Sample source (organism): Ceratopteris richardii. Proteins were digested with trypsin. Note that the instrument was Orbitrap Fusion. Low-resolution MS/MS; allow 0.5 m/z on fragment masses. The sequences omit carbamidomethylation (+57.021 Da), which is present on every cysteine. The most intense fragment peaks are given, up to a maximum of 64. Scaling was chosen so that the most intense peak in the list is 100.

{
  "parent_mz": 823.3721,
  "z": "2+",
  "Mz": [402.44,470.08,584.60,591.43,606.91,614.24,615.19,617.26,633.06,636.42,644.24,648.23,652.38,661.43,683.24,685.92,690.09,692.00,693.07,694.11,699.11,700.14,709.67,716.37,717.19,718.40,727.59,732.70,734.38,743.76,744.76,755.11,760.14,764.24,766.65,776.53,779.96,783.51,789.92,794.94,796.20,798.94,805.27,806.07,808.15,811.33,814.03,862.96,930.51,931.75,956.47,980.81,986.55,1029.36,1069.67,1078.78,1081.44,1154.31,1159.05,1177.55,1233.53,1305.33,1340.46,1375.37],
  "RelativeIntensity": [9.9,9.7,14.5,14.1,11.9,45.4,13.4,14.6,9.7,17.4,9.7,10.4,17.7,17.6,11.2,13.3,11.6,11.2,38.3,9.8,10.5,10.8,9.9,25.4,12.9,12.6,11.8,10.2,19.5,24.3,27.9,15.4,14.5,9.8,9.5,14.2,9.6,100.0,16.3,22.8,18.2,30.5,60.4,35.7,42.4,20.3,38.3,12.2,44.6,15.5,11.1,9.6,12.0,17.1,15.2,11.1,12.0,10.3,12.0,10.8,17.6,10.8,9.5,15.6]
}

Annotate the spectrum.
470.08 -> y3 or b6 | 617.26 -> y4 or b7 | 716.37 -> b8 | 717.19 -> b8+i | 814.03 -> p-H2O(2+) | 930.51 -> y7 | 1029.36 -> y8 or b11 | 1233.53 -> y10 | 1375.37 -> y12

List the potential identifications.
AAQAAGM(ox)VPDTFYCK
ID confidence: firm, 99%

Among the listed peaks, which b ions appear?
b8.

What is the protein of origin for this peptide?
Aminotransferase class I/classII large domain-containing protein (KP509_02G073800, A0A8T2VFF9), residues 440 to 454.

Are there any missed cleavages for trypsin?
Missed sites: 0.